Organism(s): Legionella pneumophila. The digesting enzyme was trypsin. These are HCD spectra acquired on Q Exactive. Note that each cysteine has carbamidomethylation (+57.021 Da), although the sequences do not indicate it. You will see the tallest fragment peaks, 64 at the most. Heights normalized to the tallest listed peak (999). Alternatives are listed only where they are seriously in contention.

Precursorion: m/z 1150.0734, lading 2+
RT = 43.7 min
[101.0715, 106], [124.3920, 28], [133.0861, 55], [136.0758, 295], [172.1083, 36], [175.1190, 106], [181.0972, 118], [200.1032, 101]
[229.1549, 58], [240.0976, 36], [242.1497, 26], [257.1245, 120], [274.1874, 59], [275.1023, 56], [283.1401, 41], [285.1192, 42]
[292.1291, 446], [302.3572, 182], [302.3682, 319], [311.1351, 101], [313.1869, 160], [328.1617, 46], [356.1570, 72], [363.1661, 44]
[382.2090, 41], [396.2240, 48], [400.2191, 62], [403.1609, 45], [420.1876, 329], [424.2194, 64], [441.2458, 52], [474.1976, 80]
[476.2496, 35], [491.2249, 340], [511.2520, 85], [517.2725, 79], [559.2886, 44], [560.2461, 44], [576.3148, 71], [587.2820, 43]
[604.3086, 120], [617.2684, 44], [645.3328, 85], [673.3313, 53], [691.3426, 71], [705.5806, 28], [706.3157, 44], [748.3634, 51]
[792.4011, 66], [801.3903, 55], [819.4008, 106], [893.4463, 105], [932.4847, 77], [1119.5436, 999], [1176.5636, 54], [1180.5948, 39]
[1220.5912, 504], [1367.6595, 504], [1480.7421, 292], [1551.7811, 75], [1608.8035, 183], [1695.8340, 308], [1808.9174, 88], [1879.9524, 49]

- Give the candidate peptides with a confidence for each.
  YQQALSGALFTPETFQNEVR
Match confidence: confident
Not ruled out: none close

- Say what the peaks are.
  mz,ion
1119.5436,y9
1220.5912,y10
1367.6595,y11
292.1291,b2
491.2249,b4
420.1876,b3
1695.8340,y15
136.0758,immonium Y
1480.7421,y12
1608.8035,y14
313.1869,internal-QAL
604.3086,b5
257.1245,internal-QQ
101.0715,immonium Q
819.4008,b8
175.1190,y1
893.4463,y7
200.1032,internal-QA
1808.9174,y16
645.3328,y5
474.1976,b4-NH3
517.2725,y4
932.4847,b9
1551.7811,y13
576.3148,a5
691.3426,b6
792.4011,y6
400.2191,internal-QALS
274.1874,y2
275.1023,b2-NH3
801.3903,b8-H2O
673.3313,b6-H2O
441.2458,internal-QQAL
748.3634,b7
1879.9524,y17
328.1617,internal-QQA
403.1609,b3-NH3
587.2820,b5-NH3
1180.5948,b11
172.1083,internal-QA-CO
242.1497,internal-GAL

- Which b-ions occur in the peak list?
  b2, b3, b4, b5, b6, b7, b8, b9 and b11.